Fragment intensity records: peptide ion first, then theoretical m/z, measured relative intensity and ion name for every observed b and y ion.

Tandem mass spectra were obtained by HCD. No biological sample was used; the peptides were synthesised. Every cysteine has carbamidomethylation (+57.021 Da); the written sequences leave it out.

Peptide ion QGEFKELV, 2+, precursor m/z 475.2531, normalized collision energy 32
118.086	999	y1
186.087	98	b2
231.170	422	y2
315.130	127	b3
360.213	28	y3
416.714	169	b7^2
462.198	113	b4
488.308	380	y4
590.293	42	b5
635.376	253	y5
719.336	84	b6
764.419	56	y6
821.440	98	y7
832.420	113	b7

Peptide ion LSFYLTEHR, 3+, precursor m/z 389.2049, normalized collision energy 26
175.119	170	y1
201.123	150	b2
271.638	50	y4^2
312.178	350	y2
328.180	110	y5^2
348.192	20	b3
409.711	320	y6^2
441.220	200	y3
483.246	170	y7^2
511.255	20	b4
526.762	220	y8^2
542.268	999	y4
655.352	909	y5
818.416	629	y6
965.484	10	y7

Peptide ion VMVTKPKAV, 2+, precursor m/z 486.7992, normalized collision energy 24
118.086	20	y1
189.123	80	y2
231.116	629	b2
330.185	130	b3
371.745	350	y7^2
392.741	10	b7^2
414.271	170	y4
428.260	140	b8^2
431.232	50	b4
437.265	480	y8^2
542.366	90	y5
559.327	30	b5
643.414	460	y6
742.482	999	y7
784.475	80	b7
855.512	30	b8
873.523	150	y8

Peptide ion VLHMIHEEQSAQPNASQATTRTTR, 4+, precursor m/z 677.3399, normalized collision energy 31
175.119	70	y1
213.160	40	b2
350.219	60	b3
430.726	20	b7^2
435.229	80	y12^3
481.259	30	b4
495.247	60	b8^2
511.273	30	y9^2
546.791	50	y10^2
559.277	80	b9^2
602.793	40	b10^2
603.813	110	y11^2
616.305	10	y17^3
638.311	60	b11^2
652.339	999	y12^2
702.340	40	b12^2
705.005	30	y19^3
716.369	120	y13^2
751.887	100	y14^2
786.380	40	y21^3
795.403	140	y15^2
832.067	70	y22^3
843.407	40	b15^2
859.432	70	y16^2
860.445	50	b7
869.761	10	y23^3
923.954	50	y17^2
988.475	30	y18^2
989.487	60	b8
1057.005	20	y19^2
1113.547	20	y20^2
1275.615	30	b11
1403.674	10	b12

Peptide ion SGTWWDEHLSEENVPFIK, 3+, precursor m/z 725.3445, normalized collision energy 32
145.061	130	b2
147.113	240	y1
246.108	200	b3
252.663	10	y4^2
260.197	240	y2
359.218	30	y6^2
407.265	60	y3
432.188	30	b4
504.318	999	y4
603.386	70	y5
656.848	130	y11^2
717.429	100	y6
721.370	80	y12^2
778.883	170	y13^2
846.472	110	y7
871.923	470	y14^2
964.963	140	y15^2
975.515	100	y8
999.396	10	b8
1015.486	20	y16^2
1062.547	330	y9
1112.480	10	b9
1175.631	150	y10
1312.690	40	y11
1441.732	20	y12
1556.759	10	y13

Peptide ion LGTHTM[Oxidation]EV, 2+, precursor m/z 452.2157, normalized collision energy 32
118.086	999	y1
171.113	330	b2
329.155	340	b6^2
393.676	330	b7^2
409.219	290	b4
510.267	300	b5
632.271	180	y5
657.302	749	b6
786.345	789	b7
790.340	859	y7

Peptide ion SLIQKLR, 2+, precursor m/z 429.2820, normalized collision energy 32
175.119	180	y1
201.123	410	b2
272.682	10	y4^2
288.203	100	y2
314.207	40	b3
329.224	250	y5^2
385.766	70	y6^2
416.298	370	y3
544.357	989	y4
657.441	999	y5
770.525	20	y6

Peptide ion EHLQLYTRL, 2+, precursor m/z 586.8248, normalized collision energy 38
267.109	999	b2
288.203	46	y2
380.193	287	b3
389.251	80	y3
508.251	34	b4
521.277	11	b8^2
522.303	69	y8^2
552.314	379	y4
621.336	11	b5
665.398	344	y5
793.457	964	y6
906.541	746	y7

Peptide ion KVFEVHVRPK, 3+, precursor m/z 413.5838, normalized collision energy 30
147.113	30	y1
228.171	30	b2
244.166	140	y2
318.701	529	y5^2
368.235	430	y6^2
370.708	30	b6^2
400.267	260	y3
432.756	190	y7^2
499.335	659	y4
504.282	70	b4
506.290	999	y8^2
555.825	879	y9^2
603.350	50	b5
636.394	519	y5
735.462	250	y6
864.505	220	y7
1011.573	50	y8

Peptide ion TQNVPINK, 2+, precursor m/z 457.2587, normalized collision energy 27
147.113	50	y1
230.114	450	b2
261.156	220	y2
344.156	200	b3
374.240	30	y3
406.735	20	y7^2
443.225	90	b4
471.293	999	y4
540.278	20	b5
570.361	140	y5
684.404	569	y6

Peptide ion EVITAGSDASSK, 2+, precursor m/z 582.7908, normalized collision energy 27
147.113	70	y1
229.118	470	b2
321.177	50	y3
342.202	100	b3
392.214	50	y4
412.193	80	y9^2
443.250	60	b4
468.735	110	y10^2
507.241	40	y5
514.287	20	b5
594.273	70	y6
651.294	769	y7
722.332	559	y8
823.379	999	y9
936.463	519	y10
1018.469	20	b11
1035.532	10	y11

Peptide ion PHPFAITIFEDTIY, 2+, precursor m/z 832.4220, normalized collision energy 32
182.081	340	y1
235.119	949	b2
295.165	310	y2
382.708	100	b7^2
396.213	30	y3
439.250	160	b8^2
479.240	110	b4
512.784	150	b9^2
550.277	280	b5
577.306	250	b10^2
634.819	480	b11^2
663.361	999	b6
685.343	490	b12^2
764.409	450	b7
877.493	839	b8
1024.562	500	b9
1153.604	230	b10
1268.631	270	b11
1369.679	350	b12

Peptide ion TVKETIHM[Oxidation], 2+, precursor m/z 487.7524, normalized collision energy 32
166.053	380	y1
201.123	220	b2
303.112	639	y2
387.694	779	y6^2
405.229	150	b7^2
416.196	110	y3
437.229	160	y7^2
517.244	150	y4
559.309	70	b5
646.286	509	y5
672.393	70	b6
774.381	999	y6

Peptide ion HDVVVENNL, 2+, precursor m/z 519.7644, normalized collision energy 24
132.102	260	y1
246.145	190	y2
253.093	40	b2
340.174	80	b6^2
352.162	80	b3
360.188	60	y3
397.196	60	b7^2
451.230	569	b4
454.217	180	b8^2
489.230	90	y4
550.298	999	b5
679.341	519	b6
793.384	360	b7
907.427	320	b8